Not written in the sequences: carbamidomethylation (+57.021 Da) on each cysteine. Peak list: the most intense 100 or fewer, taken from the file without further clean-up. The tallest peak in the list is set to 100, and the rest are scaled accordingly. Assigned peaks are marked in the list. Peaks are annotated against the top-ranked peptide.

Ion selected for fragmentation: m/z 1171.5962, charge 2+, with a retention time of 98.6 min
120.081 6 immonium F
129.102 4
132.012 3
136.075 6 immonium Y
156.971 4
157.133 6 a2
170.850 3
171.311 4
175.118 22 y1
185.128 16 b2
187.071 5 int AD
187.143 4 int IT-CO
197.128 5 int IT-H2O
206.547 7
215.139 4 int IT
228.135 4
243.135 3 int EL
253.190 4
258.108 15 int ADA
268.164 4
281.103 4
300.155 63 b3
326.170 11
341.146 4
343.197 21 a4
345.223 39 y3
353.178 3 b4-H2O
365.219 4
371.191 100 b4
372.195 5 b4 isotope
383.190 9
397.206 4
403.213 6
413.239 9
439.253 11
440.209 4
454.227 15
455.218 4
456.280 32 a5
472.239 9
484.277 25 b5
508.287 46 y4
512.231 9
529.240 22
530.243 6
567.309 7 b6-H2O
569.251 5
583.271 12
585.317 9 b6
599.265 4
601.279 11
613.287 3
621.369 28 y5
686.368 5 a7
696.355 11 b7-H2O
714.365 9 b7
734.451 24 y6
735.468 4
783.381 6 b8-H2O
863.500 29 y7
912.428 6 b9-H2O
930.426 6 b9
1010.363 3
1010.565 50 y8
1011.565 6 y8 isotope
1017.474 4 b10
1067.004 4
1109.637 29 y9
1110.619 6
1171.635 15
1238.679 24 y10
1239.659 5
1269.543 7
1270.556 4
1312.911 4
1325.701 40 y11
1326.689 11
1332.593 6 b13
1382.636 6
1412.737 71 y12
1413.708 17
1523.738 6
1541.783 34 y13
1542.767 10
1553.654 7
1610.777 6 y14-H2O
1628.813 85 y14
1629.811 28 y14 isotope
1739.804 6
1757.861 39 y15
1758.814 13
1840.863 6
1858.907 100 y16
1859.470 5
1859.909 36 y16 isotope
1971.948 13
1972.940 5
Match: LADAITESESSEVFELLYGLR
P(correct): 99%
PTMs: none
Theoretical neutral mass: 2341.1689 Da
Precursor error: +3.8 ppm
Share of listed intensity explained: 76%
Bonds covered: 18 of 20
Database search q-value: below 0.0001
Measured neutral mass: 2341.178 Da
Residues whose order the peaks leave open: L1-A2, G19-L20

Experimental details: Species: Marchantia polymorpha. Recorded for this sample: run type: fraction series; material: thallus with rhizoids; pooled conditions: Tak-1, Tak-2, Mpfer-1, Mpmri-1; extract: strong cation exchange fractionation; fraction: SCX fraction 8. The protease here was trypsin. Precursors were fragmented using HCD; instrument: Q Exactive Plus.